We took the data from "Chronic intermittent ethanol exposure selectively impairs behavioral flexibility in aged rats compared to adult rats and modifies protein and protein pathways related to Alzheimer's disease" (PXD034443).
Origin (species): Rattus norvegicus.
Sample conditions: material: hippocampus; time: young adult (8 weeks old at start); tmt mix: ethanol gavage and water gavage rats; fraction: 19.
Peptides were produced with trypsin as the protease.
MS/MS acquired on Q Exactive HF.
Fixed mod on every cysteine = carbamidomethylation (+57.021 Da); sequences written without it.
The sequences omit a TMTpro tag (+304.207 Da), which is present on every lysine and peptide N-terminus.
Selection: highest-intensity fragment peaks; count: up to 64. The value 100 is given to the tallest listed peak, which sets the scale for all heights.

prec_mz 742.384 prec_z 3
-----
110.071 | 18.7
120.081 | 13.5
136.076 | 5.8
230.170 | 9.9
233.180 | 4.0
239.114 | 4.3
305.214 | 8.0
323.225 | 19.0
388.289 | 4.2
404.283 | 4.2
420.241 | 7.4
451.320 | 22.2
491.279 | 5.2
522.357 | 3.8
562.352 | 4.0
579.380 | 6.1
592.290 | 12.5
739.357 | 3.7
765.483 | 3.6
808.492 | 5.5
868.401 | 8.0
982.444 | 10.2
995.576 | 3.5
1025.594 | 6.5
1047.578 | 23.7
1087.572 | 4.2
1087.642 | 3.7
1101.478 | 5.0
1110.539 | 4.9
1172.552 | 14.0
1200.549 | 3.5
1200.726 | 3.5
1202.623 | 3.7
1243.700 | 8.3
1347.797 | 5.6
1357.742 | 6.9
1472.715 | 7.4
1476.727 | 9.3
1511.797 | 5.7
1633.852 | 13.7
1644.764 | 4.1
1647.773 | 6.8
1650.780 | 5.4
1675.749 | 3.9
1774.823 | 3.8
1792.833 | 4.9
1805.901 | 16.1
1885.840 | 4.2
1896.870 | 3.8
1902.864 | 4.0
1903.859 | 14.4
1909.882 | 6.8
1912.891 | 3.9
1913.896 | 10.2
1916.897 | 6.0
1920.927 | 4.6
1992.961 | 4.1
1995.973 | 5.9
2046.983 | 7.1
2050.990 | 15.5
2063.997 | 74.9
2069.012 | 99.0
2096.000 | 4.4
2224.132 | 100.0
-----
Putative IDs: no peptide assigned